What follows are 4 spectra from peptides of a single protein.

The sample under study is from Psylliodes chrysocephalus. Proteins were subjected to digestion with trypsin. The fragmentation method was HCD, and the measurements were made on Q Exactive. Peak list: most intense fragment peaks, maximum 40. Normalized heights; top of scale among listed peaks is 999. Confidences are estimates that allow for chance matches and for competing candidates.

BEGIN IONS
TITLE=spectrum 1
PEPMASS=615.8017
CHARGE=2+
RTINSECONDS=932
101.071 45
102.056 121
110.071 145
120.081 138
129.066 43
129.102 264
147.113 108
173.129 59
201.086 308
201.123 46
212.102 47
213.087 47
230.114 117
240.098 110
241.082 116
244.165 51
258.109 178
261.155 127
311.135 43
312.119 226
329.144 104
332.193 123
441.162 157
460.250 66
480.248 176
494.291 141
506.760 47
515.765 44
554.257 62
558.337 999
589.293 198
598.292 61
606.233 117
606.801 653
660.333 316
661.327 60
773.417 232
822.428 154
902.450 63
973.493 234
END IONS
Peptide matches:
  QEAELAEQANK: confident, 99%
Peak annotations:
606.80	p-H2O 2+
660.33	y(6)
201.09	internal EA
129.10	y(1)-H2O
973.49	y(9)
773.42	y(7)
312.12	b(3)-NH3
589.29	y(5)
258.11	b(2)
441.16	b(4)-NH3
261.16	y(2)
332.19	y(3)
102.06	E immonium
230.11	a(2)
241.08	b(2)-NH3
240.10	b(2)-H2O
147.11	y(1)
329.14	b(3)
460.25	y(4)
902.45	y(8)
101.07	a(1)
311.14	b(3)-H2O

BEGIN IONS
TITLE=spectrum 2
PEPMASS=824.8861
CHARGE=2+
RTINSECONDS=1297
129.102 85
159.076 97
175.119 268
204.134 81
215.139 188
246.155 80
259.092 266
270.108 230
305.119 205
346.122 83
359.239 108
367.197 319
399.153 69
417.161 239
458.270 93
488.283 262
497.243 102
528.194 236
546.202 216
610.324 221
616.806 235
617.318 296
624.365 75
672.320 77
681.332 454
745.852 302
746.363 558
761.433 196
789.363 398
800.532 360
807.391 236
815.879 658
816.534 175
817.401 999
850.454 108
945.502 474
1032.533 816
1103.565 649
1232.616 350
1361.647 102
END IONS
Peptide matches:
  ASEEEASKAEEELAR: confident, 99%
Peak annotations:
817.40	y(7)
1032.53	y(9)
815.88	p-H2O 2+
1103.57	y(10)
746.36	y(6)
945.50	y(8)
681.33	y(12) 2+
789.36	y(14) 2+
1232.62	y(11)
745.85	y(13) 2+
617.32	y(5)
175.12	y(1)
259.09	internal EE
488.28	y(4)
417.16	b(4)
528.19	b(5)-H2O
616.81	y(11) 2+
270.11	b(3)-H2O
546.20	b(5)
359.24	y(3)
1361.65	y(12)
159.08	b(2)
346.12	internal SEE
246.16	y(2)
672.32	y(12)-H2O 2+
399.15	b(4)-H2O

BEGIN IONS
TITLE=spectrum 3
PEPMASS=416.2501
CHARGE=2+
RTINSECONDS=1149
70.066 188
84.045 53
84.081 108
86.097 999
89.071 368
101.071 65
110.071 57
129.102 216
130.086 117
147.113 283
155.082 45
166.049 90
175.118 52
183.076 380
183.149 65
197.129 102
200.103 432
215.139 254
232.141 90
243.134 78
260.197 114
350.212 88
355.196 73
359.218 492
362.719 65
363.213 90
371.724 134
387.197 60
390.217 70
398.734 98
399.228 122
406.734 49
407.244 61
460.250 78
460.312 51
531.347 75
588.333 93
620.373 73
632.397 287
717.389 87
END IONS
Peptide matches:
  AQTASLLK: confident, 99%
Peak annotations:
86.10	L/I immonium
200.10	b(2)
183.08	b(2)-NH3
632.40	y(6)
147.11	y(1)
129.10	y(1)-H2O
371.72	y(7)-H2O 2+
130.09	y(1)-NH3
260.20	y(2)
84.08	K-NH3 immonium
531.35	y(5)
101.07	Q immonium
407.24	p-H2O 2+
84.05	Q-NH3 immonium
460.31	y(4)

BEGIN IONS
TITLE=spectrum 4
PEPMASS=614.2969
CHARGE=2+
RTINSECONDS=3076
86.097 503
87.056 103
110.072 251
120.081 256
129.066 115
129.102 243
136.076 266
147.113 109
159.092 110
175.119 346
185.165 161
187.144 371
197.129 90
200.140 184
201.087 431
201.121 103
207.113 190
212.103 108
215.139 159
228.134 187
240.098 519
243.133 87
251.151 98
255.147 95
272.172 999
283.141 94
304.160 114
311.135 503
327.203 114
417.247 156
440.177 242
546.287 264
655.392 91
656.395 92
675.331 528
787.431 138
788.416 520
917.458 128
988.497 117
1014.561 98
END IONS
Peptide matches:
  [-17.0265]-QQAELEELER: confident, 99%
Peak annotations:
675.33	y(5)
788.42	y(6)
240.10	b(2)
311.14	b(3)
86.10	L/I immonium
201.09	internal AE
175.12	y(1)
546.29	y(4)
440.18	b(4)
215.14	internal EL-CO
417.25	y(3)
917.46	y(7)
988.50	y(8)
304.16	y(2)
212.10	a(2)
283.14	a(3)
243.13	internal EL

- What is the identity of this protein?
  Uncharacterized protein (PSYICH_LOCUS8518, A0A9P0GG61).

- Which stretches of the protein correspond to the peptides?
  AQTASLLK (307-314), QEAELAEQANK (655-665), QQAELEELER (685-694), ASEEEASKAEEELAR (751-765).

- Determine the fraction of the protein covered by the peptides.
  Coverage 5% (44/888 residues).